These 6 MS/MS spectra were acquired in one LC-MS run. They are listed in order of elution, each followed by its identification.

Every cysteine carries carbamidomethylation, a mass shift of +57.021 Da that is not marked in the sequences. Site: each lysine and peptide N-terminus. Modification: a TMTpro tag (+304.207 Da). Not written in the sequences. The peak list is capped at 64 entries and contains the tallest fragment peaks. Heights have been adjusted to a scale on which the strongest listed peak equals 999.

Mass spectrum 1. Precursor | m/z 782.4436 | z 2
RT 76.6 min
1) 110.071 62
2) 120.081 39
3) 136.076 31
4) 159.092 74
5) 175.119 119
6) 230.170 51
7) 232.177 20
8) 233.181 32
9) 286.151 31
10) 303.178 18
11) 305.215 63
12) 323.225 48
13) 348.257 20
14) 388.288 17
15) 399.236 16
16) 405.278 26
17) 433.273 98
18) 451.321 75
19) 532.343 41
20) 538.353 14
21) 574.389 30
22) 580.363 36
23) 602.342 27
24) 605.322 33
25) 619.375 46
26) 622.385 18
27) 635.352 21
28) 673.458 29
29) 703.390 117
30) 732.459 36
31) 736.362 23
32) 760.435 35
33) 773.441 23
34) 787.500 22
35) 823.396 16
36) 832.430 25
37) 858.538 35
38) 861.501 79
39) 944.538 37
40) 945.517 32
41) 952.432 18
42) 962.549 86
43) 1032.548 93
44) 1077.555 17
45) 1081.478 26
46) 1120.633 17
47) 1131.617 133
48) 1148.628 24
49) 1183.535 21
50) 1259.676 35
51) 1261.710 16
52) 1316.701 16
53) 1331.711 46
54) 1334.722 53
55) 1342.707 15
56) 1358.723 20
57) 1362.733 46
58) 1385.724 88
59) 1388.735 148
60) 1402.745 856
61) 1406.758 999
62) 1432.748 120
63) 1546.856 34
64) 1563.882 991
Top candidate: QVSLETWLQR - confident
PTMs: only the fixed ones; Monoisotopic mass: 1562.8741 Da; Precursor mass error: -0.9 ppm
Assignments:
1) 110.071 62 = ?
2) 120.081 39 = ?
3) 136.076 31 = ?
4) 159.092 74 = W immonium
5) 175.119 119 = y1+
6) 230.170 51 = ?
7) 232.177 20 = ?
8) 233.181 32 = ?
9) 286.151 31 = y2-NH3+
10) 303.178 18 = y2+
11) 305.215 63 = cleaved tag
12) 323.225 48 = ?
13) 348.257 20 = ?
14) 388.288 17 = ?
15) 399.236 16 = y3-NH3+
16) 405.278 26 = a1+
17) 433.273 98 = b1+
18) 451.321 75 = ?
19) 532.343 41 = b2+
20) 538.353 14 = ?
21) 574.389 30 = ?
22) 580.363 36 = ?
23) 602.342 27 = y4+
24) 605.322 33 = ?
25) 619.375 46 = b3+
26) 622.385 18 = ?
27) 635.352 21 = ?
28) 673.458 29 = ?
29) 703.390 117 = y5+
30) 732.459 36 = b4+
31) 736.362 23 = ?
32) 760.435 35 = ?
33) 773.441 23 = precursor-H2O++
34) 787.500 22 = ?
35) 823.396 16 = ?
36) 832.430 25 = y6+
37) 858.538 35 = ?
38) 861.501 79 = b5+
39) 944.538 37 = b6-H2O+
40) 945.517 32 = y7+
41) 952.432 18 = ?
42) 962.549 86 = b6+
43) 1032.548 93 = y8+
44) 1077.555 17 = ?
45) 1081.478 26 = ?
46) 1120.633 17 = a7+
47) 1131.617 133 = y9+
48) 1148.628 24 = b7+
49) 1183.535 21 = ?
50) 1259.676 35 = ?
51) 1261.710 16 = b8+
52) 1316.701 16 = ?
53) 1331.711 46 = ?
54) 1334.722 53 = ?
55) 1342.707 15 = ?
56) 1358.723 20 = ?
57) 1362.733 46 = ?
58) 1385.724 88 = ?
59) 1388.735 148 = ?
60) 1402.745 856 = ?
61) 1406.758 999 = ?
62) 1432.748 120 = ?
63) 1546.856 34 = ?
64) 1563.882 991 = precursor+

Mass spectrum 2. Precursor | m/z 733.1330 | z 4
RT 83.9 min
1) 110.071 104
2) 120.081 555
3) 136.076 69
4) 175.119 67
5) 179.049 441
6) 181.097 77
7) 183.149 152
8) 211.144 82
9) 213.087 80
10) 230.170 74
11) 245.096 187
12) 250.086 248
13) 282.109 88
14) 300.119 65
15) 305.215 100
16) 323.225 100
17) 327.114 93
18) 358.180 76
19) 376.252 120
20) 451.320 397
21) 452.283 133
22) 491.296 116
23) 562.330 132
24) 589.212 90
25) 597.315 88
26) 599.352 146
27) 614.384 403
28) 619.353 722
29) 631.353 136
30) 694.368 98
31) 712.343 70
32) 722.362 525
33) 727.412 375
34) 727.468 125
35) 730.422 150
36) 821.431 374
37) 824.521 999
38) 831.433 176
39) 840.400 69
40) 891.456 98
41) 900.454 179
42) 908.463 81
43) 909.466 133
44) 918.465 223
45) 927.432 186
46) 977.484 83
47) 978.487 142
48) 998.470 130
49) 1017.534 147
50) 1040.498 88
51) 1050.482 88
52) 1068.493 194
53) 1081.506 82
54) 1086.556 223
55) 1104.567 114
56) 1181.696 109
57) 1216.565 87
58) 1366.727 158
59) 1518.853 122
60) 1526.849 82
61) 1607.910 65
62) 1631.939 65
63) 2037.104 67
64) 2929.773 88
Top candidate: WQPDSVSVSNPSCPM[Oxidation]IPLYK - confident
PTMs: oxidation on M15; Monoisotopic mass: 2928.5011 Da; Precursor mass error: +0.6 ppm; Protein match: Carboxypeptidase M (Cpm, A6IGT0)
Assignments:
1) 110.071 104 = ?
2) 120.081 555 = ?
3) 136.076 69 = Y immonium
4) 175.119 67 = ?
5) 179.049 441 = ?
6) 181.097 77 = ?
7) 183.149 152 = ?
8) 211.144 82 = ?
9) 213.087 80 = ?
10) 230.170 74 = ?
11) 245.096 187 = ?
12) 250.086 248 = ?
13) 282.109 88 = internal-PDS-H2O
14) 300.119 65 = internal-PDS
15) 305.215 100 = cleaved tag
16) 323.225 100 = ?
17) 327.114 93 = ?
18) 358.180 76 = internal-PM[Oxidation]I
19) 376.252 120 = ?
20) 451.320 397 = y1+
21) 452.283 133 = ?
22) 491.296 116 = b1+
23) 562.330 132 = ?
24) 589.212 90 = internal-PSCPM[Oxidation]
25) 597.315 88 = ?
26) 599.352 146 = ?
27) 614.384 403 = y2+
28) 619.353 722 = b2+
29) 631.353 136 = ?
30) 694.368 98 = ?
31) 712.343 70 = ?
32) 722.362 525 = ?
33) 727.412 375 = ?
34) 727.468 125 = y3+
35) 730.422 150 = ?
36) 821.431 374 = ?
37) 824.521 999 = y4+
38) 831.433 176 = b4+
39) 840.400 69 = ?
40) 891.456 98 = ?
41) 900.454 179 = b5-H2O+
42) 908.463 81 = ?
43) 909.466 133 = ?
44) 918.465 223 = b5+
45) 927.432 186 = ?
46) 977.484 83 = ?
47) 978.487 142 = ?
48) 998.470 130 = ?
49) 1017.534 147 = b6+
50) 1040.498 88 = ?
51) 1050.482 88 = ?
52) 1068.493 194 = ?
53) 1081.506 82 = ?
54) 1086.556 223 = b7-H2O+
55) 1104.567 114 = b7+
56) 1181.696 109 = y7+
57) 1216.565 87 = ?
58) 1366.727 158 = ?
59) 1518.853 122 = ?
60) 1526.849 82 = ?
61) 1607.910 65 = ?
62) 1631.939 65 = ?
63) 2037.104 67 = ?
64) 2929.773 88 = ?
Probably mixed in: FFQPTEM[Oxidation]ASQDFFQR, charge 3, m/z 733.69; its peaks: 175.119 -> y1+, 597.315 -> y4+, 599.352 -> b2+, 712.343 -> y5+, 727.412 -> b3+, 840.400 -> y6+, 927.432 -> y7+, 998.470 -> y8+

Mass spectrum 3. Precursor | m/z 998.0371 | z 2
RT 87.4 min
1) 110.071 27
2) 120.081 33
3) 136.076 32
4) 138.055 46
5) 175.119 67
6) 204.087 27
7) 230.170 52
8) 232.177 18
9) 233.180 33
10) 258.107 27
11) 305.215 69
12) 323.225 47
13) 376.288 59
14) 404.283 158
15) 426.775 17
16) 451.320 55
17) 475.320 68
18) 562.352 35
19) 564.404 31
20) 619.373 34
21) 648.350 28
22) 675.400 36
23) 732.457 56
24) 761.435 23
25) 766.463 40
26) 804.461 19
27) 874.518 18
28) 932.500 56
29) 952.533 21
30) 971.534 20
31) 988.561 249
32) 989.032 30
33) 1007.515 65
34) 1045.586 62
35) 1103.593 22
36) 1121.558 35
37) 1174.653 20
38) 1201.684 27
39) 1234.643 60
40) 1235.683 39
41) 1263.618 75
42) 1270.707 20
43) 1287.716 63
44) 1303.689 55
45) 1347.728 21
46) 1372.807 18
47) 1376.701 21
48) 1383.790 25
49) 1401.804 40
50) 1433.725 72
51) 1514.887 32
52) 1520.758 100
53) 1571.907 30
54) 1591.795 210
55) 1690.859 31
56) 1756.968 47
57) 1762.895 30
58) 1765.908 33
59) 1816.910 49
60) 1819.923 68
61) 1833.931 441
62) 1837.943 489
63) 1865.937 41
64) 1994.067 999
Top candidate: VASGICDNLLTCVIR - confident
PTMs: only the fixed ones; Monoisotopic mass: 1994.0614 Da; Precursor mass error: -0.9 ppm; Protein match: Phosphopantothenoylcysteine decarboxylase (Ppcdc, A0A8I6A6H7)
Assignments:
1) 110.071 27 = ?
2) 120.081 33 = ?
3) 136.076 32 = ?
4) 138.055 46 = ?
5) 175.119 67 = y1+
6) 204.087 27 = ?
7) 230.170 52 = ?
8) 232.177 18 = ?
9) 233.180 33 = ?
10) 258.107 27 = ?
11) 305.215 69 = cleaved tag
12) 323.225 47 = ?
13) 376.288 59 = a1+
14) 404.283 158 = b1+
15) 426.775 17 = ?
16) 451.320 55 = ?
17) 475.320 68 = b2+
18) 562.352 35 = b3+
19) 564.404 31 = ?
20) 619.373 34 = b4+
21) 648.350 28 = y5+
22) 675.400 36 = ?
23) 732.457 56 = b5+
24) 761.435 23 = y6+
25) 766.463 40 = ?
26) 804.461 19 = ?
27) 874.518 18 = y7+
28) 932.500 56 = ?
29) 952.533 21 = ?
30) 971.534 20 = y8-NH3+
31) 988.561 249 = y8+
32) 989.032 30 = precursor-H2O++
33) 1007.515 65 = b7+
34) 1045.586 62 = ?
35) 1103.593 22 = y9+
36) 1121.558 35 = b8+
37) 1174.653 20 = ?
38) 1201.684 27 = ?
39) 1234.643 60 = b9+
40) 1235.683 39 = ?
41) 1263.618 75 = y10+
42) 1270.707 20 = ?
43) 1287.716 63 = ?
44) 1303.689 55 = ?
45) 1347.728 21 = b10+
46) 1372.807 18 = ?
47) 1376.701 21 = y11+
48) 1383.790 25 = ?
49) 1401.804 40 = ?
50) 1433.725 72 = y12+
51) 1514.887 32 = ?
52) 1520.758 100 = y13+
53) 1571.907 30 = ?
54) 1591.795 210 = y14+
55) 1690.859 31 = b13-NH3+
56) 1756.968 47 = ?
57) 1762.895 30 = ?
58) 1765.908 33 = ?
59) 1816.910 49 = ?
60) 1819.923 68 = ?
61) 1833.931 441 = ?
62) 1837.943 489 = ?
63) 1865.937 41 = ?
64) 1994.067 999 = ?

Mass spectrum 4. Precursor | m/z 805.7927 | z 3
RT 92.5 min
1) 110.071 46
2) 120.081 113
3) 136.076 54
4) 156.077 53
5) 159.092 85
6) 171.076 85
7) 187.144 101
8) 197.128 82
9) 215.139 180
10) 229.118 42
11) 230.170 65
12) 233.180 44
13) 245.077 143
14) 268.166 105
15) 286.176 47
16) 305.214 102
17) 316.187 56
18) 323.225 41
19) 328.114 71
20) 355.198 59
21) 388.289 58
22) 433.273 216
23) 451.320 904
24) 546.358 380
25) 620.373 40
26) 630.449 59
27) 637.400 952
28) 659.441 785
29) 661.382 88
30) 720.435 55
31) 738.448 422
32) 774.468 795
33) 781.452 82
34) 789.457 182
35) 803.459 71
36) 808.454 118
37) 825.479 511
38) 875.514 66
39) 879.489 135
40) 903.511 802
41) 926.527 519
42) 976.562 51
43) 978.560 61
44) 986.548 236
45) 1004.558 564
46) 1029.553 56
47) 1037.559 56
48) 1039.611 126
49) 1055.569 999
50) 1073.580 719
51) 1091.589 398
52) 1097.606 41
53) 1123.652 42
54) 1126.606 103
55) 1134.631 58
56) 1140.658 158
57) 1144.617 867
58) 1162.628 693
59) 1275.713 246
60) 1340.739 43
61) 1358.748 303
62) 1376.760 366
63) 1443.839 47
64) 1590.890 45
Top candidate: QLLDETSAITLTSTWK - confident
PTMs: only the fixed ones; Monoisotopic mass: 2414.3554 Da; Precursor mass error: +0.4 ppm; Protein match: Transcription elongation regulator 1 (Tcerg1, A0ABK0LU61)
Assignments:
1) 110.071 46 = ?
2) 120.081 113 = ?
3) 136.076 54 = ?
4) 156.077 53 = ?
5) 159.092 85 = W immonium
6) 171.076 85 = ?
7) 187.144 101 = internal-IT-CO
8) 197.128 82 = internal-IT-H2O
9) 215.139 180 = internal-IT
10) 229.118 42 = internal-LD
11) 230.170 65 = ?
12) 233.180 44 = ?
13) 245.077 143 = internal-DE
14) 268.166 105 = internal-AIT-H2O
15) 286.176 47 = internal-AIT
16) 305.214 102 = cleaved tag
17) 316.187 56 = internal-TLT
18) 323.225 41 = ?
19) 328.114 71 = ?
20) 355.198 59 = ?
21) 388.289 58 = ?
22) 433.273 216 = b1+
23) 451.320 904 = y1+
24) 546.358 380 = b2+
25) 620.373 40 = y2-NH3+
26) 630.449 59 = ?
27) 637.400 952 = y2+
28) 659.441 785 = b3+
29) 661.382 88 = ?
30) 720.435 55 = y3-H2O+
31) 738.448 422 = y3+
32) 774.468 795 = b4+
33) 781.452 82 = ?
34) 789.457 182 = ?
35) 803.459 71 = ?
36) 808.454 118 = y4-NH3+
37) 825.479 511 = y4+
38) 875.514 66 = a5+
39) 879.489 135 = ?
40) 903.511 802 = b5+
41) 926.527 519 = y5+
42) 976.562 51 = a6+
43) 978.560 61 = ?
44) 986.548 236 = b6-H2O+
45) 1004.558 564 = b6+
46) 1029.553 56 = ?
47) 1037.559 56 = ?
48) 1039.611 126 = y6+
49) 1055.569 999 = ?
50) 1073.580 719 = b7-H2O+
51) 1091.589 398 = b7+
52) 1097.606 41 = ?
53) 1123.652 42 = ?
54) 1126.606 103 = ?
55) 1134.631 58 = a8+
56) 1140.658 158 = y7+
57) 1144.617 867 = b8-H2O+
58) 1162.628 693 = b8+
59) 1275.713 246 = b9+
60) 1340.739 43 = ?
61) 1358.748 303 = b10-H2O+
62) 1376.760 366 = b10+
63) 1443.839 47 = ?
64) 1590.890 45 = b12+

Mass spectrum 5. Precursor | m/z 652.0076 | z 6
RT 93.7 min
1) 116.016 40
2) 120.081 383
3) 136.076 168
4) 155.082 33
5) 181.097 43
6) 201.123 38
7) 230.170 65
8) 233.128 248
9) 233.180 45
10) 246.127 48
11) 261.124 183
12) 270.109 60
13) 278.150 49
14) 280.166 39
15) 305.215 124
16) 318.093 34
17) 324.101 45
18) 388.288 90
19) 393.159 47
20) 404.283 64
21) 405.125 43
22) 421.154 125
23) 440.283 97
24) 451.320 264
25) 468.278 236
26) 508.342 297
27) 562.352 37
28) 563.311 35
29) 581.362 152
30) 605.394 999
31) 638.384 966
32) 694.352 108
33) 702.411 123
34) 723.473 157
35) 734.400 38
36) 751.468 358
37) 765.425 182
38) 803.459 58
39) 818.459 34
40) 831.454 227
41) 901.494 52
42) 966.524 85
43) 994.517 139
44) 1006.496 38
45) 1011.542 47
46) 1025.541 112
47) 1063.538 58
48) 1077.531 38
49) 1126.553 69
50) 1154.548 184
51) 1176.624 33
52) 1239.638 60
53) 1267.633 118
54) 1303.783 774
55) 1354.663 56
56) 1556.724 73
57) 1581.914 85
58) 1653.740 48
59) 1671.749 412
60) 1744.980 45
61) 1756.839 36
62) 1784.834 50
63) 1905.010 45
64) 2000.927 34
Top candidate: YLGIPGDKEYCISSDDLFSLPYCPGK - probable
PTMs: only the fixed ones; Monoisotopic mass: 3906.0041 Da; Precursor mass error: -0.6 ppm; Protein match: Thioredoxin reductase 1, cytoplasmic (Txnrd1, O89049)
Assignments:
1) 116.016 40 = ?
2) 120.081 383 = F immonium
3) 136.076 168 = Y immonium
4) 155.082 33 = internal-PG
5) 181.097 43 = ?
6) 201.123 38 = internal-IS
7) 230.170 65 = ?
8) 233.128 248 = internal-PY-CO
9) 233.180 45 = ?
10) 246.127 48 = ?
11) 261.124 183 = internal-PY
12) 270.109 60 = internal-PGD
13) 278.150 49 = ?
14) 280.166 39 = ?
15) 305.215 124 = cleaved tag
16) 318.093 34 = internal-SDD
17) 324.101 45 = internal-YC
18) 388.288 90 = ?
19) 393.159 47 = ?
20) 404.283 64 = ?
21) 405.125 43 = internal-SSDD
22) 421.154 125 = internal-PYC
23) 440.283 97 = a1+
24) 451.320 264 = y1+
25) 468.278 236 = b1+
26) 508.342 297 = y2+
27) 562.352 37 = internal-KE
28) 563.311 35 = ?
29) 581.362 152 = b2+
30) 605.394 999 = y3+
31) 638.384 966 = b3+
32) 694.352 108 = ?
33) 702.411 123 = internal-PGDK
34) 723.473 157 = a4+
35) 734.400 38 = y10-H2O++
36) 751.468 358 = b4+
37) 765.425 182 = y4+
38) 803.459 58 = ?
39) 818.459 34 = ?
40) 831.454 227 = internal-PGDKE
41) 901.494 52 = ?
42) 966.524 85 = ?
43) 994.517 139 = internal-PGDKEY
44) 1006.496 38 = ?
45) 1011.542 47 = ?
46) 1025.541 112 = y6+
47) 1063.538 58 = ?
48) 1077.531 38 = ?
49) 1126.553 69 = ?
50) 1154.548 184 = y17-H2O++
51) 1176.624 33 = ?
52) 1239.638 60 = ?
53) 1267.633 118 = ?
54) 1303.783 774 = ?
55) 1354.663 56 = ?
56) 1556.724 73 = ?
57) 1581.914 85 = b9+
58) 1653.740 48 = ?
59) 1671.749 412 = ?
60) 1744.980 45 = b10+
61) 1756.839 36 = ?
62) 1784.834 50 = ?
63) 1905.010 45 = b11+
64) 2000.927 34 = ?

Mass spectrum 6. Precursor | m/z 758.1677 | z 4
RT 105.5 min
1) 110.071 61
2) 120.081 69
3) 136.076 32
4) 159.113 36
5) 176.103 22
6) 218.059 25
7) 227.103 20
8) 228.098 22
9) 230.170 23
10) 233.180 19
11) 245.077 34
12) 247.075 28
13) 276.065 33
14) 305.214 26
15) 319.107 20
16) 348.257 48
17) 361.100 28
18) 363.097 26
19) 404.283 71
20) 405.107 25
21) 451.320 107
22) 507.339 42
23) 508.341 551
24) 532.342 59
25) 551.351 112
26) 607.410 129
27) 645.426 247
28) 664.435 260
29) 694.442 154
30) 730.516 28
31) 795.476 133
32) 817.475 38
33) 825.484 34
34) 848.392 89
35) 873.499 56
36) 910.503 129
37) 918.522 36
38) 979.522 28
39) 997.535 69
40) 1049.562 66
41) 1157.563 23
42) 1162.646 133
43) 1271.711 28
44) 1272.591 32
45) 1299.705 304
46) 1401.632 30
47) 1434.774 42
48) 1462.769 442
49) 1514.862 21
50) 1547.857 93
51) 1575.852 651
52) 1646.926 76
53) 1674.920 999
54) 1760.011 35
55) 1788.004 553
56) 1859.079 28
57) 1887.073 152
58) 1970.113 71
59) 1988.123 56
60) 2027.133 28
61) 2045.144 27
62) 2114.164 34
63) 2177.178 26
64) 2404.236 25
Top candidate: LNLGDTMLHYLVLVTGCMSVGK - confident
PTMs: only the fixed ones; Monoisotopic mass: 3028.6409 Da; Precursor mass error: +0.3 ppm; Protein match: Synaptojanin-1 (Synj1, Q62910)
Assignments:
1) 110.071 61 = H immonium
2) 120.081 69 = ?
3) 136.076 32 = Y immonium
4) 159.113 36 = ?
5) 176.103 22 = ?
6) 218.059 25 = internal-GC
7) 227.103 20 = ?
8) 228.098 22 = ?
9) 230.170 23 = ?
10) 233.180 19 = ?
11) 245.077 34 = ?
12) 247.075 28 = ?
13) 276.065 33 = ?
14) 305.214 26 = cleaved tag
15) 319.107 20 = internal-TGC
16) 348.257 48 = ?
17) 361.100 28 = ?
18) 363.097 26 = ?
19) 404.283 71 = ?
20) 405.107 25 = ?
21) 451.320 107 = y1+
22) 507.339 42 = ?
23) 508.341 551 = y2+
24) 532.342 59 = b2+
25) 551.351 112 = ?
26) 607.410 129 = y3+
27) 645.426 247 = b3+
28) 664.435 260 = ?
29) 694.442 154 = y4+
30) 730.516 28 = ?
31) 795.476 133 = ?
32) 817.475 38 = b5+
33) 825.484 34 = y5+
34) 848.392 89 = ?
35) 873.499 56 = ?
36) 910.503 129 = ?
37) 918.522 36 = b6+
38) 979.522 28 = ?
39) 997.535 69 = ?
40) 1049.562 66 = b7+
41) 1157.563 23 = ?
42) 1162.646 133 = b8+
43) 1271.711 28 = a9+
44) 1272.591 32 = ?
45) 1299.705 304 = b9+
46) 1401.632 30 = ?
47) 1434.774 42 = a10+
48) 1462.769 442 = b10+
49) 1514.862 21 = ?
50) 1547.857 93 = a11+
51) 1575.852 651 = b11+
52) 1646.926 76 = a12+
53) 1674.920 999 = b12+
54) 1760.011 35 = a13+
55) 1788.004 553 = b13+
56) 1859.079 28 = a14+
57) 1887.073 152 = b14+
58) 1970.113 71 = b15-H2O+
59) 1988.123 56 = b15+
60) 2027.133 28 = b16-H2O+
61) 2045.144 27 = b16+
62) 2114.164 34 = ?
63) 2177.178 26 = ?
64) 2404.236 25 = ?

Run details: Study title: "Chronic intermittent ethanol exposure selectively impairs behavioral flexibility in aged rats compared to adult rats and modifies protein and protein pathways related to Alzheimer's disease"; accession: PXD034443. The sample was prepared from Rattus norvegicus. Sample details: material: hippocampus; time: aged (70 weeks old at start); tmt mix: ethanol gavage and water gavage rats; fraction: 9. The protease here was trypsin. Source instrument: Q Exactive HF.